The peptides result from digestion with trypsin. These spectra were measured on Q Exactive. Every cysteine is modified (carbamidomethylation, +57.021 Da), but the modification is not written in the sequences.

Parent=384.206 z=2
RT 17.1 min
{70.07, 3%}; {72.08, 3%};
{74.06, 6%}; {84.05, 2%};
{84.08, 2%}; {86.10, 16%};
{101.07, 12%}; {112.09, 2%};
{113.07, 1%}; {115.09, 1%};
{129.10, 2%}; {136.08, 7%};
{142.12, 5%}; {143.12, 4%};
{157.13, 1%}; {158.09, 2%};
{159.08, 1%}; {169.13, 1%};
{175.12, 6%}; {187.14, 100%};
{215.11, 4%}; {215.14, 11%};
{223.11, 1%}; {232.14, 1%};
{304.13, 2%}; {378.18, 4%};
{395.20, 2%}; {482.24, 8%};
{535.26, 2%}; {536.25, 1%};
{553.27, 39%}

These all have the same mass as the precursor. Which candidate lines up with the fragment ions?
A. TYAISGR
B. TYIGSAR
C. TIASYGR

Option C.

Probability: 99%
Peak assignments: {"74.06": "a1", "86.10": "imm L/I", "112.09": "imm R-NH3", "136.08": "imm Y", "158.09": "y1-NH3", "159.08": "AS internal", "175.12": "y1", "187.14": "a2", "215.11": "y2-NH3", "215.14": "b2", "232.14": "y2", "378.18": "y3-NH3", "395.20": "y3", "482.24": "y4", "535.26": "y5-H2O", "553.27": "y5"}